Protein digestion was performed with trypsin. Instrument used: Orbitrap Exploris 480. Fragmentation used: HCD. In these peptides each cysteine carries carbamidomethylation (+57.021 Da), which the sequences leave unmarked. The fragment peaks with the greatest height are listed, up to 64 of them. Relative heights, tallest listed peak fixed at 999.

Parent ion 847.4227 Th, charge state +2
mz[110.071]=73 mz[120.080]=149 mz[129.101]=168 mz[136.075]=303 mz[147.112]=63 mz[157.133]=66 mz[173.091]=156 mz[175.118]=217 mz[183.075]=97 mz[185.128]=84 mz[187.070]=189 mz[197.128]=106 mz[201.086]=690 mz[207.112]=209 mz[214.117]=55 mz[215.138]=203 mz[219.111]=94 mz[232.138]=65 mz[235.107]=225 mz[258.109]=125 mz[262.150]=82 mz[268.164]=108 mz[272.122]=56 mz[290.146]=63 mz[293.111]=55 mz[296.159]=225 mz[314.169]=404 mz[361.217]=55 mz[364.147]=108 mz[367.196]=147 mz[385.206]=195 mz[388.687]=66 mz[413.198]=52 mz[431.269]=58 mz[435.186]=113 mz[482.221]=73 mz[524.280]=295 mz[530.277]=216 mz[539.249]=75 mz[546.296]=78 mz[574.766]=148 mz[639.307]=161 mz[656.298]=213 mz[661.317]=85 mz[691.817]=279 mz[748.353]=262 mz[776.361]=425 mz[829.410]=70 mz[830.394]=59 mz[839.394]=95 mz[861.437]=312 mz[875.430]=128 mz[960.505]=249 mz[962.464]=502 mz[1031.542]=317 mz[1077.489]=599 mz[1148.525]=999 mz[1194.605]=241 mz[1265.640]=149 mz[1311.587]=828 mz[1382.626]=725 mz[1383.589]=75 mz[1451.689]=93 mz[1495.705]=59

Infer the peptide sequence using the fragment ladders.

For precursor m/z 847.4227 and charge 2+: neutral mass 1692.831 Da.

y ladder, read from the C-terminal end, beginning with water plus a proton (19.018):
y1 175.118: +156.100 = R
y3 431.269: +256.151 = a gap that could be K + Q
y4 546.296: +115.027 = D
y5 661.317: +115.021 = D
y6 748.353: +87.036 = S
y7 861.437: +113.084 = L/I
y8 960.505: +99.068 = V
y9 1031.542: +71.037 = A
y10 1194.605: +163.063 = Y
y11 1265.640: +71.035 = A
Spacing between the final y ion and MH+: 428.20 = a stretch that the mass alone does not identify

So far the sequence reads {428.20}AYAVLSDD{256.151}R, with masses in place of the unread parts. Mass does not tell L from I, so L stands for either.

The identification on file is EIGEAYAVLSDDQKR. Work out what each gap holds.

- EIGE: calculated 428.191, observed 428.20
- QK: calculated 256.154, observed 256.151
The peptide's calculated mass is 1692.832 Da.

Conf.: 99%
Fragment assignments: {"136.075": "imm Y", "175.118": "y1", "215.138": "a2", "258.109": "int GEA", "364.147": "int EAY", "431.269": "y3", "435.186": "int EAYA", "482.221": "b5-H2O", "546.296": "y4", "661.317": "y5", "748.353": "y6", "861.437": "y7", "960.505": "y8", "1031.542": "y9", "1194.605": "y10", "1265.640": "y11"}
Further peaks fit a co-eluting peptide: EAIAYADSVHDYVSR/2 at m/z 848.40, with b2 201.086, y2 262.150, b3 314.169, y3 361.217, b4 385.206, y4 524.280, y5 639.307, y6 776.361, y7 875.430, y8 962.464, y9 1077.489, y10 1148.525, y11 1311.587, y12 1382.626, y13 1495.705